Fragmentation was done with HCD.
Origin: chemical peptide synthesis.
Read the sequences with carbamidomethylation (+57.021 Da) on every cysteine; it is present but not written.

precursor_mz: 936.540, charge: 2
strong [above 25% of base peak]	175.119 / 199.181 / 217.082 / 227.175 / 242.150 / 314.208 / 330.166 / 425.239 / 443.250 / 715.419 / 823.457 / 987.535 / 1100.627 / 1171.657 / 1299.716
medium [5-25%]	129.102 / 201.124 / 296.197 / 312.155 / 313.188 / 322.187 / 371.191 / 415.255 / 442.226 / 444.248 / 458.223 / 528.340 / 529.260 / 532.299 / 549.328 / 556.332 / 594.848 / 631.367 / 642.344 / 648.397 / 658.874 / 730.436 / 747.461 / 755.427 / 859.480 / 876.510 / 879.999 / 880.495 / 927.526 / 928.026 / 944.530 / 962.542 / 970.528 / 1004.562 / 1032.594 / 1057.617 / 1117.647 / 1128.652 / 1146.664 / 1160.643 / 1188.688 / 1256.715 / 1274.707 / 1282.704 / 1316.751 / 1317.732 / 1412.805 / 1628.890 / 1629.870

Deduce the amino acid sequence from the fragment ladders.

At charge 2+, a precursor m/z of 936.540 gives a neutral mass of 1871.065 Da.

The y ladder begins at 19.018 (water plus a proton) and is read from the C-terminus:
y1 175.119: +156.101 = R
y2 322.187: +147.068 = F
y4 549.328: +227.141 = maybe A + R, or L/I + N, or Q + V; order not shown
y5 648.397: +99.069 = V
y6 747.461: +99.064 = V
y7 876.510: +129.049 = E
y8 1004.562: +128.052 = Q
y9 1117.647: +113.085 = L/I
y10 1188.688: +71.041 = A
y11 1316.751: +128.063 = Q
Last y ion to MH+: 555.32 = a gap (residues unknown)

Beginning at a proton (1.007), read the b ions from the N-terminus:
b2 227.175: +226.168 = possibly L/I + L/I
b3 314.208: +87.033 = S
b4 443.250: +129.042 = E
b5 556.332: +113.082 = L/I
b7 755.427: +199.095 = maybe A + Q; order not shown

Result: <gap 226.168>SELQALQEVV<gap 227.141>FR, incomplete where a mass is shown. Each L may be isoleucine.

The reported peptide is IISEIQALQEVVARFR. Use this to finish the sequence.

226.168 Da is II, whose residues add up to 226.168.
227.141 Da is AR, whose residues add up to 227.138.
Calculated mass 1871.063 Da; observed 1871.065 Da.

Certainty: confident
Matched peaks: y1 at 175.119, y2 at 322.187, y4 at 549.328, y5 at 648.397, y6 at 747.461, y7 at 876.510, y8 at 1004.562, y9 at 1117.647, y10 at 1188.688, y10^2 at 594.848, y11 at 1316.751, y11^2 at 658.874, y12^2 at 715.419, y14^2 at 823.457, y15^2 at 879.999, b2 at 227.175, b3 at 314.208, b4 at 443.250, b5 at 556.332, b7 at 755.427, y4-NH3 at 532.299, y5-NH3 at 631.367, y6-NH3 at 730.436, y7-NH3 at 859.480, y8-NH3 at 987.535, y9-NH3 at 1100.627, y10-NH3 at 1171.657, y11-NH3 at 1299.716, y12-NH3 at 1412.805, y14-NH3 at 1628.890, b3-H2O at 296.197, b4-H2O at 425.239, a2 at 199.181, a4 at 415.255, a5 at 528.340, prec-H2O^2 at 927.526, prec-NH3^2 at 928.026, int IS at 201.124, int SE at 217.082, int IQ at 242.150, int ISE-H2O at 312.155, int IQA at 313.188, int ISE at 330.166, int EIQ at 371.191, int SEIQ at 458.223, y15^2+i at 880.495